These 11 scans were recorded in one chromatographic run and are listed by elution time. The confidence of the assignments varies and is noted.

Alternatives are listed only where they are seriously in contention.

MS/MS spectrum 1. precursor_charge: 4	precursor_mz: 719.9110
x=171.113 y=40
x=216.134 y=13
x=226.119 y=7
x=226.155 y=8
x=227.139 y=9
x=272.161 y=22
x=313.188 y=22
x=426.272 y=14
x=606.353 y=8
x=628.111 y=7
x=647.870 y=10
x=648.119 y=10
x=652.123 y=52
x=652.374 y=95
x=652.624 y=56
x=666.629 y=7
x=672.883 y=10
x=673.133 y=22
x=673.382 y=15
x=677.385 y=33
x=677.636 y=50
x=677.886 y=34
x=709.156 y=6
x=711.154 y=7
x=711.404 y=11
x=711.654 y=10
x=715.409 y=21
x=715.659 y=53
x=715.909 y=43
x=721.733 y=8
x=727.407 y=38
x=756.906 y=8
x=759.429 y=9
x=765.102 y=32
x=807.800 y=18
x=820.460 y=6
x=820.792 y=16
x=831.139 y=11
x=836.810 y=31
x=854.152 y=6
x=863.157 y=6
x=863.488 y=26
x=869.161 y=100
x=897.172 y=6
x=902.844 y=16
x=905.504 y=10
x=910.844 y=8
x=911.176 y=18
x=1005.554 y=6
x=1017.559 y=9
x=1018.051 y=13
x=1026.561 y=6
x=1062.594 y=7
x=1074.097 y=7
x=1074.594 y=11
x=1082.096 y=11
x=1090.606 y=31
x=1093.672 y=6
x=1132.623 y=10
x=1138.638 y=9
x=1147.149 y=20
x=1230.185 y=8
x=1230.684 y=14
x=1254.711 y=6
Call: GLTPSKIGIILRDSHGVAQVRFVNGNK (confidence 0.90)
Precursor neutral mass: 2875.615 Da
Residues the ladder does not order: G1-L2, G8-I9, I10-D13, S14-V17, A18-N26
Peak annotations: y10 1132.623 | y14^2 756.906 | y18^2 1005.554 | y20^2 1090.606 | y20^3 727.407 | y21^2 1147.149 | y21^3 765.102 | y22^3 807.800 | y23^2 1254.711 | y23^3 836.810 | y24^3 869.161 | y24^4 652.123 | y25^3 902.844 | y25^4 677.385 | b2 171.113 | b3 272.161 | b26^3 910.844 | y20-NH3^2 1082.096 | y21-NH3^2 1138.638 | p-H2O^4 715.409 | p-NH3^4 715.659 | internal PSK 313.188 | internal PSKI 426.272 | y24^4 M+1 652.374 | y24^4 M+2 652.624 | y25^4 M+1 677.636 | y25^4 M+2 677.886 | p-NH3^4 M+1 715.909 | b26^3 M+1 911.176

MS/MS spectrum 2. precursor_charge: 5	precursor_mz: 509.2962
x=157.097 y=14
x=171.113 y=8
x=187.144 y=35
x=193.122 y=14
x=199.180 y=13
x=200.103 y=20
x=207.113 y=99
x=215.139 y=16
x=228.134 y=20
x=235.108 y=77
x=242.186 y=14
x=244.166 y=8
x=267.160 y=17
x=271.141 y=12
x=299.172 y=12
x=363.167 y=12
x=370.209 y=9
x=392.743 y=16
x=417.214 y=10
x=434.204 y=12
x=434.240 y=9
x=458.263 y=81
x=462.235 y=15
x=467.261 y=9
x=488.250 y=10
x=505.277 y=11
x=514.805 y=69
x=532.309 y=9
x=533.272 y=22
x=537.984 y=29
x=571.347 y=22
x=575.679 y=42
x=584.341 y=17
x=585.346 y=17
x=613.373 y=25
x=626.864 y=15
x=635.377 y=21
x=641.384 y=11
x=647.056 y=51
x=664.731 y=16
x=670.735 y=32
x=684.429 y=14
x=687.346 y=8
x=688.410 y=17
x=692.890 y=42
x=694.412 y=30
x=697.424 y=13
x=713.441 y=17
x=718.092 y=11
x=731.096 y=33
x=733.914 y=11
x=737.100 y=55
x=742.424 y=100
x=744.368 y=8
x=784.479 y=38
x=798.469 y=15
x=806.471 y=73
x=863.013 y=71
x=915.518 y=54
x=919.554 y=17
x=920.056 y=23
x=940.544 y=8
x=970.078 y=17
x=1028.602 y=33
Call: YAVGAAATILKVDQIIMAKRAGGPK (confidence 0.99)
Precursor neutral mass: 2541.445 Da
Residues the ladder does not order: Y1-A2, R20-G23, P24-K25
Peak annotations: y2 244.166 | y6 585.346 | y7 713.441 | y8 784.479 | y8^2 392.743 | y9 915.518 | y9^2 458.263 | y10 1028.602 | y10^2 514.805 | y11^2 571.347 | y12^2 635.377 | y13^2 692.890 | y14^2 742.424 | y15^2 806.471 | y15^3 537.984 | y16^2 863.013 | y16^3 575.679 | y17^2 919.554 | y17^3 613.373 | y18^2 970.078 | y18^3 647.056 | y19^3 670.735 | y20^3 694.412 | y21^3 718.092 | y22^3 737.100 | b2 235.108 | b5 462.235 | b6 533.272 | y12-NH3^2 626.864 | y14-NH3^2 733.914 | b8-H2O 687.346 | a2 207.113 | a5 434.240 | a6 505.277 | internal VG 157.097 | internal AV 171.113 | internal TI-CO 187.144 | internal GAA 200.103 | internal TI 215.139 | internal AVG 228.134 | internal LK 242.186 | internal GAAA 271.141 | internal AVGA 299.172 | y17^2 M+1 920.056

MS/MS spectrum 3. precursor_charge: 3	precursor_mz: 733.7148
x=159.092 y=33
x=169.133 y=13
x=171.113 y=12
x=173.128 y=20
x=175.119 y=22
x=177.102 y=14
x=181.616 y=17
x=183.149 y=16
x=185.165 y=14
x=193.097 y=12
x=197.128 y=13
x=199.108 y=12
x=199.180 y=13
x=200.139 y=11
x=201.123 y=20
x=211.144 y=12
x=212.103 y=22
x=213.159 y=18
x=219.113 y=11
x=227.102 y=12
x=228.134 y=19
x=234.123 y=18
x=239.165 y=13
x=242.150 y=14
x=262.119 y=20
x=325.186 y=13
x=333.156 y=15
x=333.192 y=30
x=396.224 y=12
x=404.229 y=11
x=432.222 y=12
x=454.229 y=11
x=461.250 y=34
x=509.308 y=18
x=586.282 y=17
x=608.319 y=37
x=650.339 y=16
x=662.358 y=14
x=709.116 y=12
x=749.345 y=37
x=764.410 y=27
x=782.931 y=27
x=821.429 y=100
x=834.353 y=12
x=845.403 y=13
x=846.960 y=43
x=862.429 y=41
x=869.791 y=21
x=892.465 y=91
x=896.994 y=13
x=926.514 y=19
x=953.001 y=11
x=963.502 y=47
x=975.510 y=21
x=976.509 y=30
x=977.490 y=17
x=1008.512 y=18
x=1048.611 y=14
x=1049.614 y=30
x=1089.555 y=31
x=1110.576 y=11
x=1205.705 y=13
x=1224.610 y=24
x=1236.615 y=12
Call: DDKINYLIGGFAAGGVFGAWK (confidence 0.99)
Precursor neutral mass: 2198.123 Da
Residues the ladder does not order: D1-N5, G15-V16, W20-K21
Peak annotations: y2 333.192 | y3 404.229 | y4 461.250 | y5 608.319 | y7 764.410 | y8 821.429 | y9 892.465 | y10 963.502 | y11 1110.576 | y13 1224.610 | b5 586.282 | b6 749.345 | b7 862.429 | b8 975.510 | b10 1089.555 | b11 1236.615 | b4-H2O 454.229 | b7-NH3 845.403 | internal IG 171.113 | internal IN-CO 200.139 | internal FA 219.113 | internal IN 228.134 | internal GGF 262.119 | internal GGFA 333.156 | immonium W 159.092

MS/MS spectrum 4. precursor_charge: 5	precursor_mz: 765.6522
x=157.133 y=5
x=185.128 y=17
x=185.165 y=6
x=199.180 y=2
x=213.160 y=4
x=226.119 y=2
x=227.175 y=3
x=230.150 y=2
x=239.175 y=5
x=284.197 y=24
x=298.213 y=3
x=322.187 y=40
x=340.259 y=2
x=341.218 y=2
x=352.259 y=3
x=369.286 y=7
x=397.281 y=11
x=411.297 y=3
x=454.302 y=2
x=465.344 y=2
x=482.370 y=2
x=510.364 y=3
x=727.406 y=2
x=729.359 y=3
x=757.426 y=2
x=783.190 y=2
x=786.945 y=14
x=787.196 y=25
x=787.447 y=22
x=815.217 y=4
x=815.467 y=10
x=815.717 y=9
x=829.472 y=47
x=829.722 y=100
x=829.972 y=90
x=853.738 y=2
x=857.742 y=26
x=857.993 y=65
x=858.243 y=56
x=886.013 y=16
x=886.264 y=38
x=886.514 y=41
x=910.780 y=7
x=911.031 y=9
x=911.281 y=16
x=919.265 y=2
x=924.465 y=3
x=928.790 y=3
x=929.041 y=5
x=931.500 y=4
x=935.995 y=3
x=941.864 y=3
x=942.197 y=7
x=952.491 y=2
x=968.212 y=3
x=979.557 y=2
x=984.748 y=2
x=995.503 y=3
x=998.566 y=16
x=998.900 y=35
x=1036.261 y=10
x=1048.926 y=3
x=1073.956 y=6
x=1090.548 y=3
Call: LAVLLGLPQPPTRVSLIREVVRLNVPQLVSEDFR (confidence 0.60)
Precursor neutral mass: 3823.225 Da
Peak annotations: y2 322.187 | y9 1090.548 | y27^3 1048.926 | b2 185.128 | b3 284.197 | b4 397.281 | b5 510.364 | a2 157.133 | a4 369.286 | a5 482.370

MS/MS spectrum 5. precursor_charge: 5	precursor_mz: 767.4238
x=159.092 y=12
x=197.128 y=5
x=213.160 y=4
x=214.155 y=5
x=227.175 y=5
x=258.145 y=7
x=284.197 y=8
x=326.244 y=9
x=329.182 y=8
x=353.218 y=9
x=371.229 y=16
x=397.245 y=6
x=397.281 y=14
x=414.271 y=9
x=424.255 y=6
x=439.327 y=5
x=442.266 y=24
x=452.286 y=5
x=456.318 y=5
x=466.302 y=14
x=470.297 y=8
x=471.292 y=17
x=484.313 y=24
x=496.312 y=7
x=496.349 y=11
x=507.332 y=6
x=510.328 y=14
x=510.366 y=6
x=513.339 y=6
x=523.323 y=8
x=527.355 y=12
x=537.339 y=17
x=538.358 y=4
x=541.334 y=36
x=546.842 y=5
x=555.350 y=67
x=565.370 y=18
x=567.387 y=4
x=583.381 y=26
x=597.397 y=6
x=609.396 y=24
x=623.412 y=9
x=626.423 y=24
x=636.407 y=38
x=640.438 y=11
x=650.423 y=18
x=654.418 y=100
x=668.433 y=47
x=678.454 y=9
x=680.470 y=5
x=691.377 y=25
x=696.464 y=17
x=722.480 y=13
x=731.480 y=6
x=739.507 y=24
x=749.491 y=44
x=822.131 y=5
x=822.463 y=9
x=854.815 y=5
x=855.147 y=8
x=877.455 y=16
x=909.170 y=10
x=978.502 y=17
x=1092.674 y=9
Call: QINNGVFIKLNKATINMLRIAEPYITWGYPNLK (confidence 0.60)
Precursor neutral mass: 3832.083 Da
Peak annotations: y4 471.292 | y6 691.377 | y7 877.455 | y8 978.502 | a2 214.155 | immonium W 159.092
Another precursor seems to contribute: LLSGVTIAQGGVLPNIQAVLLPK [z=3] - b2 227.175 | b4 371.229 | b5 470.297 | y6 640.438 | y10 1092.674

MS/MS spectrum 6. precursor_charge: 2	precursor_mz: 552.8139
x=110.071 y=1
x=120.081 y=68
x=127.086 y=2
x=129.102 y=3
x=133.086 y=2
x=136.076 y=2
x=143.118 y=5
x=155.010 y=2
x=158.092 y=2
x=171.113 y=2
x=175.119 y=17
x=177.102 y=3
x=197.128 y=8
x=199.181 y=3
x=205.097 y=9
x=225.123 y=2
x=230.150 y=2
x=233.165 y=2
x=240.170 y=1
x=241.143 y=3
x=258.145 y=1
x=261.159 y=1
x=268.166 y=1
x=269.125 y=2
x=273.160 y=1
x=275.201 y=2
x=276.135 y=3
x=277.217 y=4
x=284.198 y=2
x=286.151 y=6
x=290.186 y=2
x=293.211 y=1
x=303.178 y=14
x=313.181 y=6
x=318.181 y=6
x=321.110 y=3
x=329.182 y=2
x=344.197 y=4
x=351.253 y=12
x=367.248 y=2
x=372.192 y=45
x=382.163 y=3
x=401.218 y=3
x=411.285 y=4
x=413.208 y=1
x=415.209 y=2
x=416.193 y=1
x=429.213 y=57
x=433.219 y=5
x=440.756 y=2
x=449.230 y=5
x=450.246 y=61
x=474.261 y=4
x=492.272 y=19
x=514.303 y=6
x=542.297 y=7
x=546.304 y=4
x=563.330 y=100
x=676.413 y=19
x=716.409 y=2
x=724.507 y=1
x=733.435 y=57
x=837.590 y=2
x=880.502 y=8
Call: [Gln->pyro-Glu]-QIFGLLFQR (confidence 0.99)
Precursor neutral mass: 1103.613 Da
Residues the ladder does not order: Q1-I2
Peak annotations: y1 175.119 | y2 303.178 | y3 450.246 | y4 563.330 | y5 676.413 | y6 733.435 | y7 880.502 | y7^2 440.756 | b2 225.123 | b3 372.192 | b4 429.213 | b5 542.297 | y1-NH3 158.092 | y2-NH3 286.151 | y3-NH3 433.219 | y4-NH3 546.304 | y6-NH3 716.409 | a2 197.128 | a3 344.197 | a4 401.218 | a5 514.303 | internal GL-CO 143.118 | internal GL 171.113 | internal FG-CO 177.102 | internal FG 205.097 | internal IF-CO 233.165 | internal IF 261.159 | internal FQ 276.135 | internal GLL 284.198 | internal IFG 318.181 | immonium F 120.081

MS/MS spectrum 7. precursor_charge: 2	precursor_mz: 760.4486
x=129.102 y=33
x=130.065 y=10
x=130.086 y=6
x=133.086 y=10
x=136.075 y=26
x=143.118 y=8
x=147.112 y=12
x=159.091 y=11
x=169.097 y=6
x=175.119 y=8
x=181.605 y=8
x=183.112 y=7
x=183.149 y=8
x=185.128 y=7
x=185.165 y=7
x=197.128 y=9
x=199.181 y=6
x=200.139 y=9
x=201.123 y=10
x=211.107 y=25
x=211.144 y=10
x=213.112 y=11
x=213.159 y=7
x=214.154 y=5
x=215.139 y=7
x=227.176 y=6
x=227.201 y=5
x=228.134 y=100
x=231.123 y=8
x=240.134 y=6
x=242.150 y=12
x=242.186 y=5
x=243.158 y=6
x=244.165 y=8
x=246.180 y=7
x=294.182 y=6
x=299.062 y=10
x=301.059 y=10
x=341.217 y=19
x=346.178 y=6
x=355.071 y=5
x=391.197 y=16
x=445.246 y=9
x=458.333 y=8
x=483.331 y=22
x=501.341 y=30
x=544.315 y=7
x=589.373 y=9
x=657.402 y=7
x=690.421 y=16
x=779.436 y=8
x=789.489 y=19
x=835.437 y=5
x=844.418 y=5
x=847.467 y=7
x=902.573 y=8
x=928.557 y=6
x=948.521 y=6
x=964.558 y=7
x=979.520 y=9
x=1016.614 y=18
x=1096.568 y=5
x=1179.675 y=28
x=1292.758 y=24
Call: VQIYNLVTMLVVK (confidence 0.99)
Precursor neutral mass: 1518.883 Da
Residues the ladder does not order: V1-Q2, L10-V11
Peak annotations: y1 147.112 | y2 246.180 | y4 458.333 | y5 589.373 | y6 690.421 | y7 789.489 | y8 902.573 | y9 1016.614 | y10 1179.675 | y11 1292.758 | b2 228.134 | b3 341.217 | y1-H2O 129.102 | y1-NH3 130.086 | b2-NH3 211.107 | a2 200.139 | internal VT-H2O 183.112 | internal LV-CO 185.165 | internal VT 201.123 | internal LV 213.159 | internal QI-CO 214.154 | internal QI 242.150 | internal TML 346.178 | internal IYN 391.197 | internal LVTM 445.246 | immonium Y 136.075

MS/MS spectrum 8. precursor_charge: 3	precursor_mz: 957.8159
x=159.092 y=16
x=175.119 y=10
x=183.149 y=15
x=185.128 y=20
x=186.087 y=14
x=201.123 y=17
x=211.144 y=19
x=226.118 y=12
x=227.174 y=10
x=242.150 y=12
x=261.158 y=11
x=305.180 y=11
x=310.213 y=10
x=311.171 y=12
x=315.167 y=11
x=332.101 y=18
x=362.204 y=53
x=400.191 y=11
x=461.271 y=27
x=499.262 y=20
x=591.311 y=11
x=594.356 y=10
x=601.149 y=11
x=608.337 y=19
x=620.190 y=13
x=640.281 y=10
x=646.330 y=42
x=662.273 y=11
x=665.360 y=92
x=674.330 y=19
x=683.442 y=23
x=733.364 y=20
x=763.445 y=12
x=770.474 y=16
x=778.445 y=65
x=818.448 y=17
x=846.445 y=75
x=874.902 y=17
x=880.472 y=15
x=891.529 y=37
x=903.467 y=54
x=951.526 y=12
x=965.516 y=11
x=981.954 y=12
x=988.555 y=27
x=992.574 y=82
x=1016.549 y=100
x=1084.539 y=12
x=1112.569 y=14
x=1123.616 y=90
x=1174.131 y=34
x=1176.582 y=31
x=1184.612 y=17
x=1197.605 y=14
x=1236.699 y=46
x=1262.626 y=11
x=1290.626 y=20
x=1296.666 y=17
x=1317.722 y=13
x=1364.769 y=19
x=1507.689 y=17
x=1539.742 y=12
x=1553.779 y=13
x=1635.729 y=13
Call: RQDVFSLGIC[Carbamidomethyl]NGC[Carbamidomethyl]QLMTLIGFVGSAK (confidence 0.99)
Precursor neutral mass: 2870.426 Da
Residues the ladder does not order: R1-D3, S24-K26
Peak annotations: y3 305.180 | y4 362.204 | y5 461.271 | y6 608.337 | y7 665.360 | y8 778.445 | y9 891.529 | y10 992.574 | y11 1123.616 | y12 1236.699 | y13 1364.769 | b3 400.191 | b4 499.262 | b5 646.330 | b6 733.364 | b7 846.445 | b8 903.467 | b9 1016.549 | b10 1176.582 | b11 1290.626 | b12^2 674.330 | b13 1507.689 | b14 1635.729 | b15^2 874.902 | y2-NH3 201.123 | y6-NH3 591.311 | b17-H2O^2 981.954 | a7 818.448 | a9 988.555 | a11 1262.626 | internal LI 227.174 | internal QL 242.150 | internal VGSA 315.167 | internal C[Carbamidomethyl]NG 332.101

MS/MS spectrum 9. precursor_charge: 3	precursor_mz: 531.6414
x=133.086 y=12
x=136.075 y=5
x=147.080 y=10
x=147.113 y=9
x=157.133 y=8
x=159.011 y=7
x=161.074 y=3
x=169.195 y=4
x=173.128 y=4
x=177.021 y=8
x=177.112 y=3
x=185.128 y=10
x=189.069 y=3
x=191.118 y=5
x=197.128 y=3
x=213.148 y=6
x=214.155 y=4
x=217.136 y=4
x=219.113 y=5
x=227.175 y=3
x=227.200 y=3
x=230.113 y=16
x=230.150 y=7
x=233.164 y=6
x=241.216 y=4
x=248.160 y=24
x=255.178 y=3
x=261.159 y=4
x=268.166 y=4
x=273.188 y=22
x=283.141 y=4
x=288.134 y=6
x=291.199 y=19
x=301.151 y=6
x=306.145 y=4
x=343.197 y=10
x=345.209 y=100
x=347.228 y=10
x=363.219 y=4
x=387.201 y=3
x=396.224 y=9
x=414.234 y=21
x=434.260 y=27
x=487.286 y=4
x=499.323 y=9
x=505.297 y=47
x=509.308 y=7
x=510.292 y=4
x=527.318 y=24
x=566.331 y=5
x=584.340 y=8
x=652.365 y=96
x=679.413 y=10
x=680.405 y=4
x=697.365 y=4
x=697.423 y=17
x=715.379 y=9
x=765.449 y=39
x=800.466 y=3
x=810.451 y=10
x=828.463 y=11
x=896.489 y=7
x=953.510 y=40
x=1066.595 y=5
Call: LATQIIGMLFASVTK (confidence 0.99)
Precursor neutral mass: 1591.902 Da
Residues the ladder does not order: L1-A2, T3-Q4
Peak annotations: y1 147.113 | y2 248.160 | y3 347.228 | y4 434.260 | y5 505.297 | y6 652.365 | y7 765.449 | y8 896.489 | y9 953.510 | y10 1066.595 | b2 185.128 | b4 414.234 | b5 527.318 | b7 697.423 | b8 828.463 | y2-H2O 230.150 | y5-H2O 487.286 | b3-H2O 268.166 | b4-H2O 396.224 | b5-H2O 509.308 | b5-NH3 510.292 | b7-H2O 679.413 | b8-H2O 810.451 | a2 157.133 | a5 499.323 | a8 800.466 | internal GM-CO 161.074 | internal GM 189.069 | internal FA-CO 191.118 | internal FA 219.113 | internal II 227.175 | internal TQ 230.113 | internal LF-CO 233.164 | internal LF 261.159 | internal ATQ-H2O 283.141 | internal FAS-H2O 288.134 | internal ATQ 301.151 | internal FAS 306.145 | internal TQI 343.197

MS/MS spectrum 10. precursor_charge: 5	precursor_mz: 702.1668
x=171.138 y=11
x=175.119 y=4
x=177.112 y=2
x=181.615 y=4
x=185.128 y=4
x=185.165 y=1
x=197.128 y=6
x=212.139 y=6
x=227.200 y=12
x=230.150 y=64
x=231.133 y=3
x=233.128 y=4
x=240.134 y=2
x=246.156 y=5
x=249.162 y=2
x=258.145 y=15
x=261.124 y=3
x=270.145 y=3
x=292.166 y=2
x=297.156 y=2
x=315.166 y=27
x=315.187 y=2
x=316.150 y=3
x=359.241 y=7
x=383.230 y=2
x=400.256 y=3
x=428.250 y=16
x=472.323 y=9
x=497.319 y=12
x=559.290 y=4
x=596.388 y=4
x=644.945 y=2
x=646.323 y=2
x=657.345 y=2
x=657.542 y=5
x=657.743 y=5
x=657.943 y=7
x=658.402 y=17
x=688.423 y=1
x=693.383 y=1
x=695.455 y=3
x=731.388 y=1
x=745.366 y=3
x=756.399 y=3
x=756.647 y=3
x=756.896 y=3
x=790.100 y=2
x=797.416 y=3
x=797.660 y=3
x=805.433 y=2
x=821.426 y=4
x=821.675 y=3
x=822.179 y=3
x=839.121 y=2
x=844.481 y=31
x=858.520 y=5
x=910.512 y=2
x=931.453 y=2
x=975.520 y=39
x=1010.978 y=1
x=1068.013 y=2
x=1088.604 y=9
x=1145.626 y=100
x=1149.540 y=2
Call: [Gln->pyro-Glu]-QIPYTM[Oxidation]MKFAC[Carbamidomethyl]FERTVELLYKYVVPKPR (confidence 0.45); or [Gln->pyro-Glu]-QIPYTMM[Oxidation]KFAC[Carbamidomethyl]FERTVELLYKYVVPKPR (confidence 0.45)
Precursor neutral mass: 3505.798 Da
Peak annotations for the first candidate: y1 175.119 | y4 497.319 | y4^2 249.162 | y5 596.388 | y6 695.455 | y7 858.520 | y11^2 688.423 | y19^3 790.100 | y20^3 839.121 | y26^5 657.345 | a2 197.128 | y26^5 M+1 657.542 | y26^5 M+2 657.743 | y26^5 M+3 657.943

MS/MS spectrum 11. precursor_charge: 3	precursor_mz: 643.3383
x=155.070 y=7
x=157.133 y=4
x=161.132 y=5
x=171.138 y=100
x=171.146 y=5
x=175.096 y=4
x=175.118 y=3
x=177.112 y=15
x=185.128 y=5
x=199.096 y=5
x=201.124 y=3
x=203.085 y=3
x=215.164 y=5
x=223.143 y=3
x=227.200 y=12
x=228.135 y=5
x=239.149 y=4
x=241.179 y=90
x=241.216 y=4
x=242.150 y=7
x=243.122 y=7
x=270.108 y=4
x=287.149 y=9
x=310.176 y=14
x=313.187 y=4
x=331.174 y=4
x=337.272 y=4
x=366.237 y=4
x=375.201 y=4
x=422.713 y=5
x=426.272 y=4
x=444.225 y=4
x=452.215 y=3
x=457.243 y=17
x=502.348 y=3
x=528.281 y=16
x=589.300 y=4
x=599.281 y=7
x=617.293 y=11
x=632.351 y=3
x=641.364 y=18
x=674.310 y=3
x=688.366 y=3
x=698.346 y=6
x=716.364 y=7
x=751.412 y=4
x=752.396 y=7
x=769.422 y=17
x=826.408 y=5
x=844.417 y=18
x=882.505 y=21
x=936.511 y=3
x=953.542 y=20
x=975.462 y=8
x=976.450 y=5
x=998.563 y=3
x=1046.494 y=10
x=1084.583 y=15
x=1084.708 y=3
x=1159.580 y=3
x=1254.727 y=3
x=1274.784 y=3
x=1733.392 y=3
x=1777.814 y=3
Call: LGPDSFVQMALQLAFYK (confidence 0.99)
Precursor neutral mass: 1926.993 Da
Residues the ladder does not order: L1-F6, Y16-K17
Peak annotations: y2 310.176 | y3 457.243 | y4 528.281 | y5 641.364 | y6 769.422 | y7 882.505 | y8 953.542 | y9 1084.583 | b6 617.293 | b7 716.364 | b8 844.417 | b9 975.462 | b10 1046.494 | b11 1159.580 | y6-NH3 752.396 | y8-NH3 936.511 | b5-H2O 452.215 | b6-H2O 599.281 | b7-H2O 698.346 | b8-H2O 826.408 | a6 589.300 | a7 688.366 | internal GPD 270.108 | internal ALQ 313.187 | internal FVQ 375.201 | internal ALQL 426.272 | internal QMAL 444.225 | internal PDSFVQ 674.310

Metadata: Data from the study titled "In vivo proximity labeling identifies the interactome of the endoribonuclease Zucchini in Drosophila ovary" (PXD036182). Sampled organism(s): Drosophila melanogaster. Experimental condition: material: ovary; genotype: transgenic Zucchini-TurboID; treatment: bait: Zucchini-TurboID; extract: streptavidin-enriched biotinylated peptides. The proteins were cleaved with trypsin. Fragmentation was carried out by HCD, with Orbitrap Eclipse as the instrument.